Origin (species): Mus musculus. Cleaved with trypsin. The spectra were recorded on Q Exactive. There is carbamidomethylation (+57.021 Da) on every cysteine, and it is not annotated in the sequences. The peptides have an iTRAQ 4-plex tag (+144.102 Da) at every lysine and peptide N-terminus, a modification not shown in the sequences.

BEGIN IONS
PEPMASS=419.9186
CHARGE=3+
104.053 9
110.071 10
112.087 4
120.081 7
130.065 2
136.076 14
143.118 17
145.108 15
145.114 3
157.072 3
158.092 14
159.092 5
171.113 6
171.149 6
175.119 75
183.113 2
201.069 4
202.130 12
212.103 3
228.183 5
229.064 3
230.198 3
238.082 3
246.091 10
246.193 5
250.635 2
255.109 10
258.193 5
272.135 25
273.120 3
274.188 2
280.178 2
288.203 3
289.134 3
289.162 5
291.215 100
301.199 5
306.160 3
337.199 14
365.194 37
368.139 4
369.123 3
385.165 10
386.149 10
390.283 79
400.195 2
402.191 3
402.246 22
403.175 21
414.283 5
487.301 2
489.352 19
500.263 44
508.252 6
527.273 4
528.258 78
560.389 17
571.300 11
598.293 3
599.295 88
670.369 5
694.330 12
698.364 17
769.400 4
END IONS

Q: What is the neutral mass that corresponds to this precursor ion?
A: By the relation M = (m/z − 1.00728) × 3, M is 1256.734 Da.

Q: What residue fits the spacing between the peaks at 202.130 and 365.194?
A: The gap amounts to 163.064; the matching residue is tyrosine (Y) at residue mass 163.063.

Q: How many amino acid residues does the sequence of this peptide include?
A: The peptide is 9 residues long.

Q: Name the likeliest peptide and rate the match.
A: GYYAVAVVK (very strong)

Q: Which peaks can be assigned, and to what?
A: 136.076 = immonium Y, 143.118 = internal-AV-CO, 145.108 = tag ion, 171.113 = internal-AV, 202.130 = b1, 274.188 = y1-NH3, 291.215 = y1, 337.199 = a2, 365.194 = b2, 390.283 = y2, 489.352 = y3, 500.263 = a3, 528.258 = b3, 560.389 = y4, 571.300 = a4, 599.295 = b4, 670.369 = a5, 698.364 = b5, 769.400 = b6